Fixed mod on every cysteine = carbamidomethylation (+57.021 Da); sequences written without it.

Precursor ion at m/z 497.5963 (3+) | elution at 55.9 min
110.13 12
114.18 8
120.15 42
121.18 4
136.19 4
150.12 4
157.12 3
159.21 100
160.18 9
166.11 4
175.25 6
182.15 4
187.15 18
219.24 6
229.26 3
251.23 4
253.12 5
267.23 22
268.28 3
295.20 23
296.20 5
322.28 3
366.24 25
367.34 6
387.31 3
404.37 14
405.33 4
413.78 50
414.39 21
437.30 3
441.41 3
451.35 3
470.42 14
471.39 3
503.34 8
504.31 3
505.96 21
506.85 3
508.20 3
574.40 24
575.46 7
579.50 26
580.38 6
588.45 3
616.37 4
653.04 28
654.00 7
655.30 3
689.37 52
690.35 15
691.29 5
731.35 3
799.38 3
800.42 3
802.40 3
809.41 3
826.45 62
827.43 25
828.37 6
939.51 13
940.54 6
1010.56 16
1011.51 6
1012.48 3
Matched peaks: {"175.25": "y1 +R", "404.37": "y4 +SAA", "503.34": "y5 +V", "574.40": "y6 +A", "689.37": "y7 +D", "826.45": "y8 +H", "413.78": "y8(2+)", "939.51": "y9 +I", "470.42": "y9(2+)", "1010.56": "y10 +A", "505.96": "y10(2+)", "579.50": "y11(2+) +F", "653.04": "y12(2+) +F", "187.15": "b2 +SV", "802.40": "b7", "157.12": "y1-H2O", "809.41": "y8-NH3", "159.21": "a2 or y3(2+)", "110.13": "immonium H", "120.15": "immonium F", "405.33": "y4 isotope", "504.31": "y5 isotope", "575.46": "y6 isotope", "690.35": "y7 isotope", "827.43": "y8 isotope", "940.54": "y9 isotope", "1011.51": "y10 isotope"}
Ranked matches:
1) SVFFAIHDAVSAAR, 99%
Mods: none | Formula: C68H103N19O19 | Calculated monoisotopic mass: 1489.7678 Da | Precursor error: -0.5 ppm | Measured neutral mass: 1489.767 Da | Termini: one end was not made by the enzyme

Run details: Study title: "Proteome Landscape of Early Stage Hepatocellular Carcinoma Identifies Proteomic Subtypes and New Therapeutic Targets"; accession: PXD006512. This one is from Homo sapiens. Proteolysis: trypsin. Note that the data were acquired on Orbitrap Fusion with HCD fragmentation. The fragment scans are low resolution (about ±0.5 m/z).